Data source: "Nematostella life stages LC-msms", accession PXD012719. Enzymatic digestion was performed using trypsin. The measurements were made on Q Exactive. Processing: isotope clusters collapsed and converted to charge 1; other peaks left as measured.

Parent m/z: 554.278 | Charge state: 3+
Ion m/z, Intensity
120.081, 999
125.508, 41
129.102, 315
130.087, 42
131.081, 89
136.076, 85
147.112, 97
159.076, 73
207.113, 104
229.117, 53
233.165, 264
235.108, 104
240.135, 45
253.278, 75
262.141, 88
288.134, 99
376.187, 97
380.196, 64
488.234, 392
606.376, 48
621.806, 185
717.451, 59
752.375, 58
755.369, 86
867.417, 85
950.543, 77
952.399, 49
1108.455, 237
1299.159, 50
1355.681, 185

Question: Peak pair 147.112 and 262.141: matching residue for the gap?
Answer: Gap: 115.029 | Match: aspartate (D) | Residue mass: 115.027

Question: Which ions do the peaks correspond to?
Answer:
y(1): 147.11
y(2): 262.14
y(4): 488.23
y(7): 867.42
y(10)²⁺: 621.81
y(11): 1355.68
b(2): 159.08
y(1)-H2O: 129.10
y(1)-NH3: 130.09
b(3)-H2O: 288.13
a(2): 131.08
int SF-CO: 207.11
int ID: 229.12
int SF: 235.11
int FID: 376.19
immonium F: 120.08

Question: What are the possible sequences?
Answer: ASFIDFIEHLPEDK
Assignment confidence: confident

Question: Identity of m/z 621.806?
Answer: The peak at m/z 621.806 comes from y(10)²⁺, that is, the last 10 residues (DFIEHLPEDK), charge 2+.

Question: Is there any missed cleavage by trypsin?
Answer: No.

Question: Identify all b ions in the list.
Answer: b2.